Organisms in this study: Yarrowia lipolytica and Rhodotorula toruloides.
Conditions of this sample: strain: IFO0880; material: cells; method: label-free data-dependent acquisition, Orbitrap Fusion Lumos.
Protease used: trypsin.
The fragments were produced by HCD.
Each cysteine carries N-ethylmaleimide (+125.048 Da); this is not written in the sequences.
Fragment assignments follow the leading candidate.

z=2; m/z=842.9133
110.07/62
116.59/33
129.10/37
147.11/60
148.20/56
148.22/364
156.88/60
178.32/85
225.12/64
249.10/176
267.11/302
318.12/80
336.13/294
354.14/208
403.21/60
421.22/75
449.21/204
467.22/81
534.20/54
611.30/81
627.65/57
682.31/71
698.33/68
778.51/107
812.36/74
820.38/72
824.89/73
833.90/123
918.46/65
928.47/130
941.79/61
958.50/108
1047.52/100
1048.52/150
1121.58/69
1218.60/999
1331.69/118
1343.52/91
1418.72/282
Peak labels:
110.07,Imm-H
129.10,y1-H2O
147.11,y1
249.10,b2-H2O
267.11,b2
336.13,b3-H2O
354.14,b3
449.21,b4-H2O
467.22,b4
611.30,y5
698.33,y6
833.90,precursor-H2O 2+
1218.60,y10
1331.69,y11
1418.72,y12
Top candidate: EHSLPYFLSTEYAK
Confidence: 0.99
Molecular formula: C79H113N17O24
Calculated monoisotopic mass: 1683.8144 Da
Bond coverage: 6 of 13
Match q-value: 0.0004
From protein: Long-chain-alcohol oxidase (FGENESH: predicted gene_12.167, A0A0K3CSI3)
Residues: 289-302